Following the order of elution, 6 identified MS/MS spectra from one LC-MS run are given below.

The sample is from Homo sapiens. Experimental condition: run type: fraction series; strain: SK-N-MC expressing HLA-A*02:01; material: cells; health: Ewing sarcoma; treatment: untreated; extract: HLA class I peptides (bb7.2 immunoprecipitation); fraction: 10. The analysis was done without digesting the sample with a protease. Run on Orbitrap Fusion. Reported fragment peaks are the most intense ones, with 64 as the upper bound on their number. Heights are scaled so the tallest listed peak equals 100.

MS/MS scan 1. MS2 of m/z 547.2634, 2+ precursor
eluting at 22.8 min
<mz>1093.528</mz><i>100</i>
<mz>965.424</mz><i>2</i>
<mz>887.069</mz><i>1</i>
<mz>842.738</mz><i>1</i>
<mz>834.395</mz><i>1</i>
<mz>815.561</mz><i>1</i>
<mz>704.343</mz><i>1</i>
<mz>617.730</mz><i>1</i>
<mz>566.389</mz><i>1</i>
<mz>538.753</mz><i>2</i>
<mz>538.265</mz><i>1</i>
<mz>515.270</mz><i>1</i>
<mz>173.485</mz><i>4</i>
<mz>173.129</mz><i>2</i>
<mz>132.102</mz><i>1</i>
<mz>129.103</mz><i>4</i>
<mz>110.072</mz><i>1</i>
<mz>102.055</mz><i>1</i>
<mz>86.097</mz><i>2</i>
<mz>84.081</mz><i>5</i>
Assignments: {"132.10": "y1", "834.40": "y7", "965.42": "y8", "704.34": "b6", "538.27": "prec-H2O(2+)", "538.75": "prec-NH3(2+)", "84.08": "imm K-NH3", "86.10": "imm L/I", "102.06": "imm E"}
Call: KMDKSNEEL
Est. probability: 90%
Mods: none

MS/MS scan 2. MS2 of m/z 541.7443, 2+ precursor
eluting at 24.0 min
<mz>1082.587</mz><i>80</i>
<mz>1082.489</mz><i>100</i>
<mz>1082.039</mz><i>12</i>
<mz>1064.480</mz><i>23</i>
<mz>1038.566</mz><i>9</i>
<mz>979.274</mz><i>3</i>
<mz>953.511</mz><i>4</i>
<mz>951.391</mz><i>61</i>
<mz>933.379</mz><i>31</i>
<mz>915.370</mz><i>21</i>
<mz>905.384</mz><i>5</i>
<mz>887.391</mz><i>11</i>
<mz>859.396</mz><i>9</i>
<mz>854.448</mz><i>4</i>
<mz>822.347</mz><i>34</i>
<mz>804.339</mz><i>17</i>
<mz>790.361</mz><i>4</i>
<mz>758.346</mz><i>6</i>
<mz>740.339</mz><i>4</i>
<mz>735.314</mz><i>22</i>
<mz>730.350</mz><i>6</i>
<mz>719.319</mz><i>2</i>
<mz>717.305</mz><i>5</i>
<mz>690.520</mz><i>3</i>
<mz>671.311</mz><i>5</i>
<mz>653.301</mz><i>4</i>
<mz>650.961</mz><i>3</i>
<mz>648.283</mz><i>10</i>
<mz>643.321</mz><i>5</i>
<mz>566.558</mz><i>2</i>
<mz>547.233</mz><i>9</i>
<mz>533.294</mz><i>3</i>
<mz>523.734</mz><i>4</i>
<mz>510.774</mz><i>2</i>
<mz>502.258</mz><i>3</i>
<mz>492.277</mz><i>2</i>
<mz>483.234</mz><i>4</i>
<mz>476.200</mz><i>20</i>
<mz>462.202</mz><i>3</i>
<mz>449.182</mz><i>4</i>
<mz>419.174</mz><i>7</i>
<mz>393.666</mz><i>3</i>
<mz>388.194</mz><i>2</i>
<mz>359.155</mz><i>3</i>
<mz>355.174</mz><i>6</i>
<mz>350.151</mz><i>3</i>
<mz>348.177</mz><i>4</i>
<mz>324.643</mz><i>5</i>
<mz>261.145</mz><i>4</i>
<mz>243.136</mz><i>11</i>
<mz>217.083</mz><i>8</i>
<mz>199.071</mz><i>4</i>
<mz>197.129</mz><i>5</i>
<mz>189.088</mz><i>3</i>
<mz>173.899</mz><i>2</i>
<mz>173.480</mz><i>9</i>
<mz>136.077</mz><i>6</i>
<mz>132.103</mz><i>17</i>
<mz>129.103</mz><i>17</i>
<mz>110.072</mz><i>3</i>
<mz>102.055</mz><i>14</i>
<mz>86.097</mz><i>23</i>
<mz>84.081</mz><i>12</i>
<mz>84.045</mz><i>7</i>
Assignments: {"132.10": "y1", "261.15": "y2", "348.18": "y3", "419.17": "b3", "547.23": "b4", "648.28": "b5", "324.64": "b5(2+)", "735.31": "b6", "822.35": "b7", "951.39": "b8", "476.20": "b8(2+)", "243.14": "y2-H2O", "355.17": "b3-CH4SO", "483.23": "b4-CH4SO", "671.31": "b6-CH4SO", "717.31": "b6-H2O", "359.16": "b6-H2O(2+)", "758.35": "b7-CH4SO", "804.34": "b7-H2O", "887.39": "b8-CH4SO", "933.38": "b8-H2O", "1082.49": "prec", "84.05": "imm E-H2O", "86.10": "imm L/I", "102.06": "imm E"}
Call: RM(ox)DQTSSEI
Est. probability: 99%
Mods: oxidation on M2

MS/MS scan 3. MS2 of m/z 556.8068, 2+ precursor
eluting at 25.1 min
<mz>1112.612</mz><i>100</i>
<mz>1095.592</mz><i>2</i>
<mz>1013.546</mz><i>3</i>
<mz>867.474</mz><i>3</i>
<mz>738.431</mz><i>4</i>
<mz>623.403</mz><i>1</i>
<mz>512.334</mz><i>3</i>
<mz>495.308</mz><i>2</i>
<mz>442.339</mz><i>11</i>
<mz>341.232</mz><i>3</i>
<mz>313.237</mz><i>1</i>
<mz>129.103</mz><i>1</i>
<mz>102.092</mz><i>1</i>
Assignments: {"341.23": "b3", "495.31": "b5", "623.40": "b6", "738.43": "b7", "867.47": "b8", "313.24": "a3", "1112.61": "prec"}
Call: RLAPGKDEQV
Est. probability: 90%
Mods: none

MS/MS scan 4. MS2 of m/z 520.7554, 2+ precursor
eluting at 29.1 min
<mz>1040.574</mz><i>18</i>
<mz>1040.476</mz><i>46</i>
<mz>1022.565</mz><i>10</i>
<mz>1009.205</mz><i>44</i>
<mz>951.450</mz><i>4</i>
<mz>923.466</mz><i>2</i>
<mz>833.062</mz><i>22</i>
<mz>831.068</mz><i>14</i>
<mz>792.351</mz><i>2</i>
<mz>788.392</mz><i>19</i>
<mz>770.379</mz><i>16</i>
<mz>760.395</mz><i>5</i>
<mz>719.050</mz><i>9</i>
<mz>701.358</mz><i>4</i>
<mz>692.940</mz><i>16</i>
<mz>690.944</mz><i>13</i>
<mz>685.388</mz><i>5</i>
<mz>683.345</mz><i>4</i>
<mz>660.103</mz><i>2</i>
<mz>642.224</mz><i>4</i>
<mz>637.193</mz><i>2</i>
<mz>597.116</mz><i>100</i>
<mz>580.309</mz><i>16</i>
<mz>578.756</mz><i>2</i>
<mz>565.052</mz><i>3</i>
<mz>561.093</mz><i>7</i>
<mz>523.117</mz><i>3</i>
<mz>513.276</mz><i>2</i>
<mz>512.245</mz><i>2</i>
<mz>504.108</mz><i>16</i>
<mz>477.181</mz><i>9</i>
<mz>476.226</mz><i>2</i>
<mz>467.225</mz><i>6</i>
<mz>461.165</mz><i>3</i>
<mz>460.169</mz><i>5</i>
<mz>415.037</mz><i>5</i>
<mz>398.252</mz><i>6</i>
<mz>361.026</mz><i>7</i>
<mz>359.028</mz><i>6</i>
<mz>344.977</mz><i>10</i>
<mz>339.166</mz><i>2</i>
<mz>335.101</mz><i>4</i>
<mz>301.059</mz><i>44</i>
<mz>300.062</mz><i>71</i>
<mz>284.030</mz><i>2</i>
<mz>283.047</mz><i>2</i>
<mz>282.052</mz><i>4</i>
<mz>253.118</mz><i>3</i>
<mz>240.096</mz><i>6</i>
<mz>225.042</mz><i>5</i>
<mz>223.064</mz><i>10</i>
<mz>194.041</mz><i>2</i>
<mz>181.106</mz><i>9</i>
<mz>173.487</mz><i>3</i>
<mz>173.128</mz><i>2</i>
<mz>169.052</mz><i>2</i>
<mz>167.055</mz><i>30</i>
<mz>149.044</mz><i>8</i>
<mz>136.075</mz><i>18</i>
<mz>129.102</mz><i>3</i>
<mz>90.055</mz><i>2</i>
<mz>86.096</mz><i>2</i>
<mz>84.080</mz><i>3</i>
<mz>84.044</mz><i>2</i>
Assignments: {"90.06": "y1", "253.12": "y2", "398.25": "b3", "513.28": "b4", "701.36": "b6", "788.39": "b7", "951.45": "b8", "476.23": "b8(2+)", "683.35": "b6-H2O", "770.38": "b7-H2O", "467.23": "b8-H2O(2+)", "760.40": "a7", "512.25": "prec-NH3(2+)", "84.04": "imm Q-NH3", "86.10": "imm L/I", "136.08": "imm Y"}
Call: RLQDTSSYA
Est. probability: 90%
Mods: none

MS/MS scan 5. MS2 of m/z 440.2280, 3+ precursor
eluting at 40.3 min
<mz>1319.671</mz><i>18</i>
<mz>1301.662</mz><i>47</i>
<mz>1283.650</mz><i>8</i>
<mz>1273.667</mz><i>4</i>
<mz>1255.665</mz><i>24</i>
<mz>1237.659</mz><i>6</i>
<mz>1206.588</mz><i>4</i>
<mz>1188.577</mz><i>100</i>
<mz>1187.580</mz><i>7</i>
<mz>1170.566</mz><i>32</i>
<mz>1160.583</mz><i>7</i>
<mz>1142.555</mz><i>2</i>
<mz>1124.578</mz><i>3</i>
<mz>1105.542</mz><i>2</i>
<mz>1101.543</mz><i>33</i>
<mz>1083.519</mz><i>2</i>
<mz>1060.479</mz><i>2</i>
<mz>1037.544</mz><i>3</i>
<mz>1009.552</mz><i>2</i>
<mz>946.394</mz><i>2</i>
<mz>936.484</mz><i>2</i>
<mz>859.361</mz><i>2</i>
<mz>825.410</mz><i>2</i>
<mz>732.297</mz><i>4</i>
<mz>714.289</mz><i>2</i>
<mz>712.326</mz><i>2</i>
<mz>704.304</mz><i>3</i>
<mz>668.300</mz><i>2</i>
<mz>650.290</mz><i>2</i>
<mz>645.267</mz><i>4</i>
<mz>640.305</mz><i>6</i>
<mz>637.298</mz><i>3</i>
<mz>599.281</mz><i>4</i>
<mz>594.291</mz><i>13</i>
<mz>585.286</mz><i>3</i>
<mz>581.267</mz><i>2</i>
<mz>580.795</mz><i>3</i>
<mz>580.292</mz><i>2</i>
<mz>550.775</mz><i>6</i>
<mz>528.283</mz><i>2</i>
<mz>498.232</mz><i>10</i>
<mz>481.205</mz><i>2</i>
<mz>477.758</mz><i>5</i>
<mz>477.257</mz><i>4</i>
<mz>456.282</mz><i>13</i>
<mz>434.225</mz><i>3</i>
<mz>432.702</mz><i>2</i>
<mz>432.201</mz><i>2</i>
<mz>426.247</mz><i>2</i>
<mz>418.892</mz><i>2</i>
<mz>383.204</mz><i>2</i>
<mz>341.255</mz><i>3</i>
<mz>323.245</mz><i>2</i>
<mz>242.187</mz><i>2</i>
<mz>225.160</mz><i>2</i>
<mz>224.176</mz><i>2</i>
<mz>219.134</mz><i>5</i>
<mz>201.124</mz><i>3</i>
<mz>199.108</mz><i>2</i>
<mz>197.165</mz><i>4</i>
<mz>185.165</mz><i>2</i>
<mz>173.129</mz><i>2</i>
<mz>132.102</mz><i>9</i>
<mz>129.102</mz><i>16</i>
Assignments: {"132.10": "y1", "219.13": "y2", "637.30": "y5", "432.20": "y7(2+)", "242.19": "b2", "341.26": "b3", "456.28": "b4", "477.26": "b8(2+)", "550.78": "b9(2+)", "1187.58": "b10", "594.29": "b10(2+)", "201.12": "y2-H2O", "224.18": "b2-H2O", "225.16": "b2-NH3", "323.25": "b3-H2O", "936.48": "b8-NH3", "1083.52": "b9-NH3", "585.29": "b10-H2O(2+)", "418.89": "prec-CH4SO(3+)", "434.23": "prec-H2O(3+)", "383.20": "internal PER", "498.23": "internal DPER", "645.27": "internal PERDM(ox)", "732.30": "internal PERDM(ox)S"}
Call: KLVDPERDM(ox)SL
Est. probability: 99%
Mods: oxidation on M9

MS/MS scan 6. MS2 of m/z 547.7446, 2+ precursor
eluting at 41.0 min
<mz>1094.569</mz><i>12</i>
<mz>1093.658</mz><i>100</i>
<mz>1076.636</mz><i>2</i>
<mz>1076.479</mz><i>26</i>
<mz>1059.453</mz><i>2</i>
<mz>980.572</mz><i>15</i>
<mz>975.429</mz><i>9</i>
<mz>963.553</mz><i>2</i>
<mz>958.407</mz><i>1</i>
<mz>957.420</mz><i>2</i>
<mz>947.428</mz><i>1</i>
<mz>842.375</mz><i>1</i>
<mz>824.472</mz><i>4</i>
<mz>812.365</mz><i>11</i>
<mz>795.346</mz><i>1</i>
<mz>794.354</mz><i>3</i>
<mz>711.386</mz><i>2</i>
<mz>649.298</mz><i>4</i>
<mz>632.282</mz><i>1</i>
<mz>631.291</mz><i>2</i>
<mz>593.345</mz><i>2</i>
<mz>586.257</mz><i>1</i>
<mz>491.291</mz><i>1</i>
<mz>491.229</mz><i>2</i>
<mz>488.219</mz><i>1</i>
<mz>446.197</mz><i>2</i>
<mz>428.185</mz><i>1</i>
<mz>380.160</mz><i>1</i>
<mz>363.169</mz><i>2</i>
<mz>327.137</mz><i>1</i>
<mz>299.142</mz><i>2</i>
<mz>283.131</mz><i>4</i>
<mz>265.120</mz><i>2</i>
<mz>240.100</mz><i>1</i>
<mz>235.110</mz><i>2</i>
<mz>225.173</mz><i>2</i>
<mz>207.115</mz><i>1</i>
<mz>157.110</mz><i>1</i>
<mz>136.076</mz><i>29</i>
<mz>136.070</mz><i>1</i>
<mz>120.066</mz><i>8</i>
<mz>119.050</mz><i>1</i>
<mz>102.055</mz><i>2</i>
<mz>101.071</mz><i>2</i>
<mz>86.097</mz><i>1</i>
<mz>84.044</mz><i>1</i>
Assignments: {"120.07": "y1", "283.13": "y2", "446.20": "y3", "235.11": "b2", "363.17": "b3", "491.23": "b4", "649.30": "b6", "812.37": "b7", "975.43": "b8", "102.06": "y1-H2O", "265.12": "y2-H2O", "428.19": "y3-H2O", "586.26": "y5-H2O", "842.38": "y7-H2O", "631.29": "b6-H2O", "794.35": "b7-H2O", "957.42": "b8-H2O", "958.41": "b8-NH3", "207.12": "a2", "947.43": "a8", "84.04": "imm Q-NH3", "101.07": "imm Q", "136.08": "imm Y"}
Call: YAQQGTYYT
Est. probability: 99%
Mods: none